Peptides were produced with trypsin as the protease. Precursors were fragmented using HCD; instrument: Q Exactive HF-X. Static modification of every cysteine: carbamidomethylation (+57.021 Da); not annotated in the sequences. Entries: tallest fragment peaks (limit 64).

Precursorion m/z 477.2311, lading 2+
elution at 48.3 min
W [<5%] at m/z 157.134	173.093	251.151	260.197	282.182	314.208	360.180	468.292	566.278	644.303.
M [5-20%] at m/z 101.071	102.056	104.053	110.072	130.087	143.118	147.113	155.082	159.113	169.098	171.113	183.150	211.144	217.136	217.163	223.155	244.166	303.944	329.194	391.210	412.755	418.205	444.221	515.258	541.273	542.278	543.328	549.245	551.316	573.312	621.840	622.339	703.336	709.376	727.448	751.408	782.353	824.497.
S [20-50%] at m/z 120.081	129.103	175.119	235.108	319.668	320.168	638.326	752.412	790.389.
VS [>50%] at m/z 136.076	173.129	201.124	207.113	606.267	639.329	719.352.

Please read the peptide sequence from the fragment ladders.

For the precursor at m/z 477.2311 in charge state 2+, the neutral mass is 952.448 Da.

From the C-terminus, the y series, with water plus one proton (19.018) as its origin:
y1 175.119: +156.101 = R
y3 418.205: +243.086 = a gap that may be D + Q, or E + N, or G + W (this step gives no order)
y4 549.245: +131.040 = M
y5 606.267: +57.022 = G
y6 719.352: +113.085 = L/I
y7 790.389: +71.037 = A
Whole peptide (MH+) minus the last y ion: 163.07 = Y

Sequence with mass gaps: YALGM<243.086>R. L stands for leucine or isoleucine, which have the same mass.

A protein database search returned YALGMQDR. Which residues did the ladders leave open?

QD accounts for the 243.086 gap (calc. 243.086).
Its calculated mass is 952.444 Da, and the precursor gives 952.448.

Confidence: 99%
Peak annotations: [(101.071, "imm. Q"), (104.053, "imm. M"), (136.076, "imm. Y"), (175.119, "y1"), (207.113, "a2"), (235.108, "b2"), (360.180, "y6++"), (418.205, "y3"), (549.245, "y4"), (606.267, "y5"), (719.352, "y6"), (790.389, "y7")]
Probably mixed in: TVLPPDGPR (2+, m/z 476.27): b2 201.124, b3 314.208, y3 329.194, y4 444.221, y5 541.273, y6 638.326, y7 751.408